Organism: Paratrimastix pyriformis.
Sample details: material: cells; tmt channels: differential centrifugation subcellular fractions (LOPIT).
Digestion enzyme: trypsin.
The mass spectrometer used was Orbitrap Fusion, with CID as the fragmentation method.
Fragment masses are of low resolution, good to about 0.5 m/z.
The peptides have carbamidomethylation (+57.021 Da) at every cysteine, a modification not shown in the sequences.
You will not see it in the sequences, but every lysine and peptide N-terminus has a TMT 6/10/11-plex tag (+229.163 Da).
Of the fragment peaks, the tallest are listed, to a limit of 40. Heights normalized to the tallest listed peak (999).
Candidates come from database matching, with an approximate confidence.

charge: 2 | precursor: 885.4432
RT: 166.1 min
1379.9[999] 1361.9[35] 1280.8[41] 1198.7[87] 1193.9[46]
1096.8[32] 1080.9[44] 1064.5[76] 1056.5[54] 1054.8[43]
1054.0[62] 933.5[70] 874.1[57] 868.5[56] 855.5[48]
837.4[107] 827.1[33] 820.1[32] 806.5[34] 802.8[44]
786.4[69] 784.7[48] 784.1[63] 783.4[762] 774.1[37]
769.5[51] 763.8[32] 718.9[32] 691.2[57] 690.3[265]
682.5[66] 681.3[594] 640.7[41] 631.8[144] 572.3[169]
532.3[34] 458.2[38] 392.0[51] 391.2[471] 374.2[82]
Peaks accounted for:
mz,ion
374.2,y2-NH3
391.2,y2
392.0,y2 M+1
572.3,b3
837.4,y6
933.5,b6
1064.5,b7
1198.7,y9
1280.8,b9
1361.9,b10-H2O
1379.9,b10
Match: TLQPTYMESVWW
Probability: 99%
Could also be: none in contention
Formula: C81[13C]4H121N16[15N]O22S; Protein's organism: Paratrimastix pyriformis; Measured neutral mass: 1768.872 Da